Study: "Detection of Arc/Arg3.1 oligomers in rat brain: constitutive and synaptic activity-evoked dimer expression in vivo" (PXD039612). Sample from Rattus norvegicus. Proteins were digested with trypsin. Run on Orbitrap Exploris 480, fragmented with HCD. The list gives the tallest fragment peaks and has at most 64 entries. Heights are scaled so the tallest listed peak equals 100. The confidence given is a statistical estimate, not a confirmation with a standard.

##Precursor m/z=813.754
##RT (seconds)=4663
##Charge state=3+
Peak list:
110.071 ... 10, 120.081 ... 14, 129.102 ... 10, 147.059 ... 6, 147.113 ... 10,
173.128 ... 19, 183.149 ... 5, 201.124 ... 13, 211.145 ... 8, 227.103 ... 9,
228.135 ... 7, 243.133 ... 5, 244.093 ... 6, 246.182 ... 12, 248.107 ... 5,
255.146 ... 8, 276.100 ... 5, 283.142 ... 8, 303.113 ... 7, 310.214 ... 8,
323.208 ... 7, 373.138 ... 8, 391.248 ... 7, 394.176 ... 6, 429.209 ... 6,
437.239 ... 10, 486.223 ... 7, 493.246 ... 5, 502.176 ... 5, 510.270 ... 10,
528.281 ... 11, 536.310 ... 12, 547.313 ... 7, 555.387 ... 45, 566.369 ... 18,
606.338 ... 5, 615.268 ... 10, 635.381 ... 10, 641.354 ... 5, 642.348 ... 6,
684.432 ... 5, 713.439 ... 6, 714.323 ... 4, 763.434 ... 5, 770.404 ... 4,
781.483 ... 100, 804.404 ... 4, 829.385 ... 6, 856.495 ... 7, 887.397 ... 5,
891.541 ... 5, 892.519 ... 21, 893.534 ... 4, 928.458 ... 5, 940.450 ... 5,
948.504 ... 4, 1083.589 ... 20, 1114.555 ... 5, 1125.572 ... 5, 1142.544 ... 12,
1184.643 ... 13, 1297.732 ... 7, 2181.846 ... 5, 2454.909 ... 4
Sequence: GGSVQVLEDQELTC[Propionamide]QPEPLVVK
Confidence: medium, 75%
Annotated peaks:
- 129.102: y1-18
- 147.113: y1
- 173.128: y3(2+)
- 183.149: int(PL-28)
- 211.145: int(PL)
- 227.103: int(PE)
- 228.135: int(VQ)
- 243.133: int(LE)
- 244.093: int(DQ)
- 246.182: y2
- 248.107: int(TC[Propionamide]-28)
- 276.100: int(TC[Propionamide])
- 283.142: b4-18
- 303.113: int(C[Propionamide]Q)
- 310.214: int(PLV)
- 373.138: int(EDQ)
- 391.248: y7(2+)
- 429.209: b5
- 437.239: int(PEPL)
- 486.223: int(LEDQ)
- 502.176: int(EDQE)
- 510.270: b6-18
- 528.281: b6
- 536.310: int(PEPLV)
- 555.387: y5
- 635.381: int(PEPLVV)
- 641.354: b7
- 684.432: y6
- 770.404: b8
- 781.483: y7
- 891.541: y8-18
- 892.519: y8-17
- 1083.589: y9
- 1142.544: b11
- 1184.643: y10
- 1297.732: y11